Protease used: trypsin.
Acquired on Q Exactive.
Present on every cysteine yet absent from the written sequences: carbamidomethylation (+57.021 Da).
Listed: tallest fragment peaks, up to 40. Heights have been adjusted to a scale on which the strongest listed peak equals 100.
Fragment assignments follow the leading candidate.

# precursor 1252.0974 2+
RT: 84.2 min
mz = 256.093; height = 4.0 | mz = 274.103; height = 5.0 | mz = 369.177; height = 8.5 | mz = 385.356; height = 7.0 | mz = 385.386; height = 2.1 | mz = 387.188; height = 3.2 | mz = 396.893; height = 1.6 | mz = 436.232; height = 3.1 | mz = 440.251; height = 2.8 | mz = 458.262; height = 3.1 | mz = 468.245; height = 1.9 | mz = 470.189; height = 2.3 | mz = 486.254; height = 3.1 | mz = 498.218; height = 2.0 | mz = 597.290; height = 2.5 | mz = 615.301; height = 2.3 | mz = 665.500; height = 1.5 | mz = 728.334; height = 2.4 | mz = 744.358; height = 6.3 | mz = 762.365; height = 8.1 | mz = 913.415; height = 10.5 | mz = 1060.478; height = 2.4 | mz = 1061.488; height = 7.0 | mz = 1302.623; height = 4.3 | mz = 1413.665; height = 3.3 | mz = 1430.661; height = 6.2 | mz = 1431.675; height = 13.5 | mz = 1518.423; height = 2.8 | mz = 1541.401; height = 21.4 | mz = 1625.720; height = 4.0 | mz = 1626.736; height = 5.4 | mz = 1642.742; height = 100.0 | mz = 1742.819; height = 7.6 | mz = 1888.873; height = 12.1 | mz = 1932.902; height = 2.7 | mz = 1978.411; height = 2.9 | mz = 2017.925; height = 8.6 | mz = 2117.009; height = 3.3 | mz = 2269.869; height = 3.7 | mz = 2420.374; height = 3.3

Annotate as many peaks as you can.
436.232	y3
728.334	y5
913.415	y7
1060.478	y8
1430.661	y11
1642.742	y13
1888.873	y15
2017.925	y16
2117.009	y17
274.103	b3
387.188	b4
486.254	b5
615.301	b6
762.365	b7
1413.665	y11-NH3
1625.720	y13-NH3
256.093	b3-H2O
369.177	b4-H2O
468.245	b5-H2O
597.290	b6-H2O
744.358	b7-H2O
458.262	a5
470.189	int PDEQ
1626.736	y13-NH3 isotope

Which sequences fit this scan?
N[+0.9840]GTLVEFVPDEQIFGQYEFNR
Match confidence: high, 95%

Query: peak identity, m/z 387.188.
m/z 387.188, ion b4, the first 4 residues (NGTL), charge 1+.